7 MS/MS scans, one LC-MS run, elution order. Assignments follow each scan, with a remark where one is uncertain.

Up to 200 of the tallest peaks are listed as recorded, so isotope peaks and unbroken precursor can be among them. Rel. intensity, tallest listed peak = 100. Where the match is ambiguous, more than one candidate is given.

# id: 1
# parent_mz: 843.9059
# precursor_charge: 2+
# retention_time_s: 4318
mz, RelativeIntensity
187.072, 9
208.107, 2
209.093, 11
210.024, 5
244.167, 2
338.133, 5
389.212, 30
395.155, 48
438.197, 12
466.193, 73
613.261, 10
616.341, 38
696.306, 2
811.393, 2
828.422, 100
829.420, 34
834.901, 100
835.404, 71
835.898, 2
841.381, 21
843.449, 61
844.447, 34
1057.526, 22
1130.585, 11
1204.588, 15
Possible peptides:
1. QPEGAFTQPN(+0.98)GAVNQK	highly likely, 90%
Calculated mass: 1685.8009 Da; Explained intensity: 82%; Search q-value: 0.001; Species: Pseudomonas putida; Precursor neutral mass: 1685.797 Da
Matched peaks: internal EG at 187.072; b2-H2O at 208.107; b2-NH3 at 209.093; b3-NH3 at 338.133; y3 at 389.212; b4-NH3 at 395.155; b5-NH3 at 466.193; b6-NH3 at 613.261; y6 at 616.341; y8-NH3 at 811.393; y8 at 828.422; y8 M+1 at 829.420; p-H2O(2+) at 834.901; p-H2O(2+) M+1 at 835.404; b8-H2O at 841.381; y10 at 1057.526; y11 at 1204.588

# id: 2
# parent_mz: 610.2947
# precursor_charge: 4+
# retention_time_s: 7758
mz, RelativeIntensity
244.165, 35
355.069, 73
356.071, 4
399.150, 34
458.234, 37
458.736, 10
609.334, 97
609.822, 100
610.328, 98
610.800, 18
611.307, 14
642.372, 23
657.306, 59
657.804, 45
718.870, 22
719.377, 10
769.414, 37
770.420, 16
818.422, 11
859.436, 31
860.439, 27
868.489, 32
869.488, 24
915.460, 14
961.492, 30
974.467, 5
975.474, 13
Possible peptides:
1. RILMAGFDGYPGEDPRNADTNK via the M+1 peak	about even, 60%
Precursor neutral mass: 2437.150 Da (M+1 peak)
Matched peaks: internal PGED at 399.150; y8(2+) at 458.234; y8(2+) M+1 at 458.736; b6 at 642.372; y12(2+) at 657.306; y12(2+) M+1 at 657.804; y8 at 915.460; b9 at 961.492

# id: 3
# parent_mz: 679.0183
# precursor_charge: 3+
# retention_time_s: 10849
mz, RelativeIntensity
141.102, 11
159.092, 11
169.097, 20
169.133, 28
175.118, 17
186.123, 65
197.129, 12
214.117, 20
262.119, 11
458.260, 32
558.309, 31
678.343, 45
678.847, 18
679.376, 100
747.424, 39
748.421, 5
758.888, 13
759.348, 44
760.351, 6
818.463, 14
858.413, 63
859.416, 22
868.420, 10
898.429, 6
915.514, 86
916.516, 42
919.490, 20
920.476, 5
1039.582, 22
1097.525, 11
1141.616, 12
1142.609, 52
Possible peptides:
1. DGGC(+57.02)KAGLVFNPATSLDALK via the M+1 peak	highly likely, 90%
Calculated mass: 2033.0252 Da; Explained intensity: 44%; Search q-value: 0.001; Species: Pseudomonas putida; Precursor neutral mass: 2034.033 Da (M+1 peak)
Matched peaks: internal PA-CO at 141.102; internal PA at 169.097; internal FN at 262.119; y9(2+) at 458.260; y7 at 747.424; y7 M+1 at 748.421; b8 at 759.348; b8 M+1 at 760.351; y8 at 818.463; b9 at 858.413; b9 M+1 at 859.416; y9 at 915.514; y9 M+1 at 916.516

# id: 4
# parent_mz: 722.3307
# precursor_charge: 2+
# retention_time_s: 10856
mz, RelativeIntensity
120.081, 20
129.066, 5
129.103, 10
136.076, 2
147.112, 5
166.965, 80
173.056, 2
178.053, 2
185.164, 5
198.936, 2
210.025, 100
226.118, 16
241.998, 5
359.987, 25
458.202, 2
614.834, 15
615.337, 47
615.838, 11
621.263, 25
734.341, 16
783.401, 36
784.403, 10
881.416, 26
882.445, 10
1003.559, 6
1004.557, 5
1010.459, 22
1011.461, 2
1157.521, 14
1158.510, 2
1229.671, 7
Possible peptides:
1. GAGTFEFLYEN(-17.03)GR	more likely than not, 70%
Precursor neutral mass: 1442.647 Da
Matched peaks: imm F at 120.081; b2 at 129.066; imm Y at 136.076; y4 at 458.202; y5 at 621.263; y6 at 734.341; y7 at 881.416; y8 at 1010.459; y8 M+1 at 1011.461; y9 at 1157.521

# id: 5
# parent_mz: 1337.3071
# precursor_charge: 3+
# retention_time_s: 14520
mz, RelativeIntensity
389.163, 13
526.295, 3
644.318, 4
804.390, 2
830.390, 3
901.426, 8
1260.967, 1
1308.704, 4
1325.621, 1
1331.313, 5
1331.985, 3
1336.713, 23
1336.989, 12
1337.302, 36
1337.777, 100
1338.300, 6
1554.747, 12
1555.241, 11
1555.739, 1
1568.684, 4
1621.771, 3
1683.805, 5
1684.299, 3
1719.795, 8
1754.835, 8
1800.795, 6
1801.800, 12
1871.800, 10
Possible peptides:
1. MAWLAAGEAPGKVEKVDAAELATMDEMELFYDHLEK via the M+1 peak	highly likely, 90%
Calculated mass: 4007.8995 Da; Explained intensity: 31%; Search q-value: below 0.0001; Species: Pseudomonas putida; Precursor neutral mass: 4008.899 Da (M+1 peak)
Matched peaks: b3 at 389.163; y4 at 526.295; b6 at 644.318; y6 at 804.390; b8 at 830.390; b9 at 901.426; p-NH3(3+) at 1331.313; y27(2+) at 1554.747; y27(2+) M+1 at 1555.241; y27(2+) M+2 at 1555.739; y12 at 1568.684; y14 at 1800.795; b33-H2O(2+) at 1801.800; y15 at 1871.800

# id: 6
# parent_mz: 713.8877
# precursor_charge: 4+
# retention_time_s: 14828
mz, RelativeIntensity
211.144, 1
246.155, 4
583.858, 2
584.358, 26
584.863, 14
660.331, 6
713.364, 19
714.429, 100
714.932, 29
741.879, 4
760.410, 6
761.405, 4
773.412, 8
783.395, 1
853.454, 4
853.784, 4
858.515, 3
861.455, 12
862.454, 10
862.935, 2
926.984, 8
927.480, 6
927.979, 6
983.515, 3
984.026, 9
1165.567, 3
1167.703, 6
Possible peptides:
1. AIQREEGSERGVLGLEQLLLAIDDAR via the M+1 peak	highly likely, 90%
Calculated mass: 2850.5199 Da; Explained intensity: 16%; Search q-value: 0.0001; Species: Pseudomonas putida; Precursor neutral mass: 2851.522 Da (M+1 peak)
Matched peaks: y2 at 246.155; y6 at 660.331; b14(2+) at 741.879; y7 at 773.412; b16(2+) at 862.935; b17(2+) at 926.984; b17(2+) M+1 at 927.480; b17(2+) M+2 at 927.979; b18(2+) at 983.515

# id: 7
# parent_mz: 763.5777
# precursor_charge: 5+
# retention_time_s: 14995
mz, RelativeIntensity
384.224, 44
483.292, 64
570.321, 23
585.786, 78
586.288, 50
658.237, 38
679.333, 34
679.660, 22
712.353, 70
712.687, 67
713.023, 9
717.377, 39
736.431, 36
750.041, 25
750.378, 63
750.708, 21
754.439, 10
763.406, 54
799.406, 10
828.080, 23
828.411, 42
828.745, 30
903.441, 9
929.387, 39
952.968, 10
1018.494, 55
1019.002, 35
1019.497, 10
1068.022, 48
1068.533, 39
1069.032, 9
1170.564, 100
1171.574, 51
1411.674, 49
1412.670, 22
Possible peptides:
1. VVIEEFLDGEEASFIVMVDGHNVLPMATSQDHKR via the M+1 peak	highly likely, 90%
Calculated mass: 3811.8549 Da; Explained intensity: 71%; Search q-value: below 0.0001; Species: Pseudomonas putida; Precursor neutral mass: 3812.852 Da (M+1 peak)
Matched peaks: b5 at 570.321; y10(2+) at 585.786; y10(2+) M+1 at 586.288; y18(3+) at 679.333; y19(3+) at 712.353; y19(3+) M+1 at 712.687; y19(3+) M+2 at 713.023; b6 at 717.377; y20(3+) at 750.041; y20(3+) M+1 at 750.378; y20(3+) M+2 at 750.708; y22(3+) at 828.080; y22(3+) M+1 at 828.411; y22(3+) M+2 at 828.745; y16(2+) at 903.441; y17(2+) at 952.968; y18(2+) at 1018.494; y18(2+) M+1 at 1019.002; y18(2+) M+2 at 1019.497; y19(2+) at 1068.022; y19(2+) M+1 at 1068.533; y19(2+) M+2 at 1069.032; y10 at 1170.564; y10 M+1 at 1171.574

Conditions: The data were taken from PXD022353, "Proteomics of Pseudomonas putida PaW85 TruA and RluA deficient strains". The sample is from Pseudomonas putida KT2440. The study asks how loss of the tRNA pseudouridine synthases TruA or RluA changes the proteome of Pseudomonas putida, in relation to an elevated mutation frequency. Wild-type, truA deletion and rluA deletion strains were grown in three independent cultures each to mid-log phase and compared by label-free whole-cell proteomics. Recorded for this sample: strain: PaW85 (KT2440 isogenic); material: whole cells; genotype: truA deletion; medium: M9 glucose + casamino acids; time: mid-log phase. Enzymatic digestion was performed using trypsin. The spectra were recorded on LTQ Orbitrap XL.